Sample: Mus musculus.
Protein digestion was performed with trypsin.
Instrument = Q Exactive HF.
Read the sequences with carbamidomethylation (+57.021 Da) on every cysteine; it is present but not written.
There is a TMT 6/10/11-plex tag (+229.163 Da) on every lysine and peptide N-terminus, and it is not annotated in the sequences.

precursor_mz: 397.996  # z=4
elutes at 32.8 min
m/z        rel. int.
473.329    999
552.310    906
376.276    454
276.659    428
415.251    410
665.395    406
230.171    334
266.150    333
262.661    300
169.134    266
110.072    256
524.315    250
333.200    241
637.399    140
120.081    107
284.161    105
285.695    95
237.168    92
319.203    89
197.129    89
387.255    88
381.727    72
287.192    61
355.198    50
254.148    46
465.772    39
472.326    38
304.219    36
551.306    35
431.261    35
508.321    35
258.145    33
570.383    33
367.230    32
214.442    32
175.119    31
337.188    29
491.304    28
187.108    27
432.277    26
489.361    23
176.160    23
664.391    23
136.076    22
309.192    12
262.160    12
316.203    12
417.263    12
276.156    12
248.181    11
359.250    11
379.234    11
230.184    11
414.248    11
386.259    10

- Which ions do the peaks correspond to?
  imm(H) 110.07; PV-CO internal 169.13; VS internal 187.11; PV internal 197.13; intact tag 230.17; y2(2+) 237.17; VSA internal 258.15; APP internal 266.15; b3(2+) 276.66; PVS internal 284.16; y3(2+) 285.70; b1 287.19; b4(2+) 333.20; PVSA internal 355.20; y1-NH3 359.25; y1 376.28; b5(2+) 381.73; a2 387.26; b2 415.25; b6(2+) 431.26; b7-H2O(2+) 465.77; y2 473.33; a3 524.32; b3 552.31; y3 570.38; a4 637.40; b4 665.40

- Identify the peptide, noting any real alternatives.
  GQHLPVSAPPK
Confidence: near certain
Not ruled out: nothing close